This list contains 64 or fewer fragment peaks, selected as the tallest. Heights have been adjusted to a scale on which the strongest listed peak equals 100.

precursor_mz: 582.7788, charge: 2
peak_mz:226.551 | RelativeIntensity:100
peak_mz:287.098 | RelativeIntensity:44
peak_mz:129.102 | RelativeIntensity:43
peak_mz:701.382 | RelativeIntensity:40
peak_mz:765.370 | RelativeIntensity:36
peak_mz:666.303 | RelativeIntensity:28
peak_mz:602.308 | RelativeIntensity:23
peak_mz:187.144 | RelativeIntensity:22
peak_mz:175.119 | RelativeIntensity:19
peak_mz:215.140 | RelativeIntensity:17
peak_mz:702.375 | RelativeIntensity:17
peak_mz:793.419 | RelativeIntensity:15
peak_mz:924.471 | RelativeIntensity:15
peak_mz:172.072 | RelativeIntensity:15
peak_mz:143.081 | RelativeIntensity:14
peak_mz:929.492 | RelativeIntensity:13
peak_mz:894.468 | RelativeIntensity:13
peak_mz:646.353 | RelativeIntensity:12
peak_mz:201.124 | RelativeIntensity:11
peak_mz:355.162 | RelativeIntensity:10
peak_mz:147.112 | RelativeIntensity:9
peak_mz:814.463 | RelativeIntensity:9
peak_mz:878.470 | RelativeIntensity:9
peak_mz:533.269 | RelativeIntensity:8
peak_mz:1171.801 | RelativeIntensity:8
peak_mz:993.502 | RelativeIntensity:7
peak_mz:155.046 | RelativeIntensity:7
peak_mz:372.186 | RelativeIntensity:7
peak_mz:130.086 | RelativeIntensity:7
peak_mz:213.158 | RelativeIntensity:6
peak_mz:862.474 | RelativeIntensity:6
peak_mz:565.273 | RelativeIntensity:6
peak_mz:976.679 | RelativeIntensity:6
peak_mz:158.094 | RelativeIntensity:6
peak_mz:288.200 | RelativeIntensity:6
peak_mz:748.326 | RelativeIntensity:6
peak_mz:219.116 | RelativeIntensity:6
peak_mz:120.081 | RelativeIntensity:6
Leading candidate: GNDIVC(cam)M(ox)AIR
Probability correct: 99%
Mods: carbamidomethylation on C6 and oxidation on M7
Chemical formula: C46H81N15O16S2
Calculated mass: 1163.5427 Da
Mass error: +0.3 ppm
Bonds covered: 6 of 9
Order not shown by the fragments: G1-N2, C6-A8
Ions assigned:
155.046 b2-NH3
158.094 y1-NH3
172.072 b2
175.119 y1
287.098 b3
288.200 y2
602.308 y5-CH4SO
666.303 y5
765.370 y6
814.463 y7-CH4SO
878.470 y7
929.492 y8-CH4SO
993.502 y8
Apparently also in the isolation window: AAETFLTQER (2+, m/z 583.30): b2 143.081, y4 533.269, y5 646.353, y6 793.419, y7 894.468

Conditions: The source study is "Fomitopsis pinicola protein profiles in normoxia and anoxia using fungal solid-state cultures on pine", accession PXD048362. The origin of the sample is Fomitopsis pinicola. Protein digestion was performed with trypsin. Mass spectrometer used: Orbitrap Exploris 480.